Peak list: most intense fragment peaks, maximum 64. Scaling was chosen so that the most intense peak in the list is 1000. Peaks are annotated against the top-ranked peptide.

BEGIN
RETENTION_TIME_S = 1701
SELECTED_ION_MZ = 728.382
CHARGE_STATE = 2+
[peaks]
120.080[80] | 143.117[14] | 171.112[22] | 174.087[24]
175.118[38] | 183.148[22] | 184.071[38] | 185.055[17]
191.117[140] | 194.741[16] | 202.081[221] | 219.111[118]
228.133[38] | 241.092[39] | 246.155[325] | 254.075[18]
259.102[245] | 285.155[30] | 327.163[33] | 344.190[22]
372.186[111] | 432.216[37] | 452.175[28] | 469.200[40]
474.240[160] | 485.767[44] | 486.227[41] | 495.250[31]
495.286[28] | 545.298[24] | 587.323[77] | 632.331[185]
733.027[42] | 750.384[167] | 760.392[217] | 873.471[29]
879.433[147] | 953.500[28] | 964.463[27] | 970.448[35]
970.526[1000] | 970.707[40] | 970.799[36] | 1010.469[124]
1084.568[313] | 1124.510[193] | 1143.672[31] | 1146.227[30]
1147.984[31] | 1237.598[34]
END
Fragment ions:
| m/z | ion |
|---|---|
| 143.117 | internal GL-CO |
| 171.112 | internal GL |
| 174.087 | a2+ |
| 175.118 | y1+ |
| 184.071 | b2-H2O+ |
| 185.055 | b2-NH3+ |
| 202.081 | b2+ |
| 228.133 | internal LN |
| 241.092 | b3-H2O+ |
| 246.155 | y2+ |
| 259.102 | b3+ |
| 285.155 | internal GLN |
| 344.190 | a4+ |
| 372.186 | b4+ |
| 432.216 | y4+ |
| 469.200 | b5-NH3+ |
| 485.767 | y9++ |
| 486.227 | b5+ |
| 545.298 | y5+ |
| 632.331 | y6+ |
| 760.392 | y7+ |
| 873.471 | y8+ |
| 953.500 | y9-NH3+ |
| 970.526 | y9+ |
| 1084.568 | y10+ |
Matches:
  NSGLNPIQSLADAR	confident, 99%
Theoretical neutral mass: 1454.7478 Da | Share of listed intensity explained: 65% | Bonds covered: 11 of 13 | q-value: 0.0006 | Source protein: T-complex protein 1 subunit epsilon (SS50377_13573, V6LQG7) | Residues: 469-482 | Order taken from the database: N1-S2, A11-D12

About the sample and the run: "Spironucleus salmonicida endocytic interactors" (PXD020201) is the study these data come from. In terms of species, the sample is from Spironucleus salmonicida. Sample conditions: extract: native anti-HA co-immunoprecipitation eluate. Digestion enzyme: trypsin. The spectra were recorded on Orbitrap Fusion Lumos.